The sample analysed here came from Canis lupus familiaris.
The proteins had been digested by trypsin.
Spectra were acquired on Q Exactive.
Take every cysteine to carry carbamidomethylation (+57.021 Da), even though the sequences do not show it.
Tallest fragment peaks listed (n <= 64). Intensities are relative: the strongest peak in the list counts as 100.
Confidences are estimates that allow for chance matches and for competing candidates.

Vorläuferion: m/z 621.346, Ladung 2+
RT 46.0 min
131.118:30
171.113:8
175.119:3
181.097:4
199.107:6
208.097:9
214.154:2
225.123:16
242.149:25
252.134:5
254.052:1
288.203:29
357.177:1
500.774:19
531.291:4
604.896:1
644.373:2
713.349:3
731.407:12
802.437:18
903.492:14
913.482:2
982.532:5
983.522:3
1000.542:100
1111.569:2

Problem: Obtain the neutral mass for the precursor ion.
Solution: It comes to 1240.677 Da, via (m/z − 1.00728) × 2.

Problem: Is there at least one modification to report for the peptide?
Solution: Modifications to report: none.

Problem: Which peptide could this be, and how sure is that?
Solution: LQPTASLQDLR, probability 0.99

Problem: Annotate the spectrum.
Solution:
171.113,internal PT-CO
175.119,y1
181.097,internal PT-H2O
199.107,internal PT
214.154,a2
225.123,b2-NH3
242.149,b2
288.203,y2
357.177,internal LQD
500.774,y9++
531.291,y4
644.373,y5
731.407,y6
802.437,y7
903.492,y8
982.532,y9-H2O
983.522,y9-NH3
1000.542,y9
1111.569,y10-NH3